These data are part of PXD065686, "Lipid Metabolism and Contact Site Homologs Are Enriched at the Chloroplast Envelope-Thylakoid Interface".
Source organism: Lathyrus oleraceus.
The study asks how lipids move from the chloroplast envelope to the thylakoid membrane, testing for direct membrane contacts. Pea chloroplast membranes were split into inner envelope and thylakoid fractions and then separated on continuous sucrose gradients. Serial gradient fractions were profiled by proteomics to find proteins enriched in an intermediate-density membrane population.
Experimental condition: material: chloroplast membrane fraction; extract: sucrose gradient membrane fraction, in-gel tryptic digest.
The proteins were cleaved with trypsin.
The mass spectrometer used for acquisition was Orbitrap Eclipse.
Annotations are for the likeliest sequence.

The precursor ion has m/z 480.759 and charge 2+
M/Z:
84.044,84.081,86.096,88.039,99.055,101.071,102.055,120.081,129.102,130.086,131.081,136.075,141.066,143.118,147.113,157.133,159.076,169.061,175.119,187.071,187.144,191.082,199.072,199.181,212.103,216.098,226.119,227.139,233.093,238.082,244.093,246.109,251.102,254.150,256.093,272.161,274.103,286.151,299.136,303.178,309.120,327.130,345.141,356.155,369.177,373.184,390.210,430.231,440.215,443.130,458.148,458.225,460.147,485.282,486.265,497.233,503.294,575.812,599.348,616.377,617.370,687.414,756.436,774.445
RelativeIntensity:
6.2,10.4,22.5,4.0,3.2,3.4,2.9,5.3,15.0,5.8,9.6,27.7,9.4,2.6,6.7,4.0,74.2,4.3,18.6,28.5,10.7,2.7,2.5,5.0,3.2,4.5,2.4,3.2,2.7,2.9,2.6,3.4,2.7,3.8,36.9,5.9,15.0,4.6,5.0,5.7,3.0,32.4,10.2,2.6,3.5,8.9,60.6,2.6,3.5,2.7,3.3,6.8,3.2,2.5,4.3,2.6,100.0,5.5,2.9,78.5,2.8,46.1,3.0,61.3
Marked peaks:
175.119  y1 +R
303.178  y2 +Q
390.210  y3 +S
503.294  y4 +I
616.377  y5 +L
687.414  y6 +A
774.445  y7 +S
187.071  b2 +DA
274.103  b3 +S
345.141  b4 +A
458.225  b5 +L
286.151  y2-NH3
373.184  y3-NH3
485.282  y4-H2O
486.265  y4-NH3
599.348  y5-NH3
756.436  y7-H2O
169.061  b2-H2O
256.093  b3-H2O
327.130  b4-H2O
440.215  b5-H2O
88.039  a1
159.076  a2
246.109  a3
430.231  a5
216.098  int SQ
254.150  int SAL-H2O
272.161  int SAL
84.044  imm. Q-NH3
86.096  imm. L/I
101.071  imm. Q
Leading candidate: DASALISQR
Probability: 99%
Modifications: none | Molecular formula: C39H69N13O15 | Calculated mass: 959.5036 Da | Matched intensity: 79% | Backbone bonds with an ion: 7 of 8 | Protein match: Uncharacterized protein (KIW84_071256, A0A9D4VIB0) | Residues: 92-100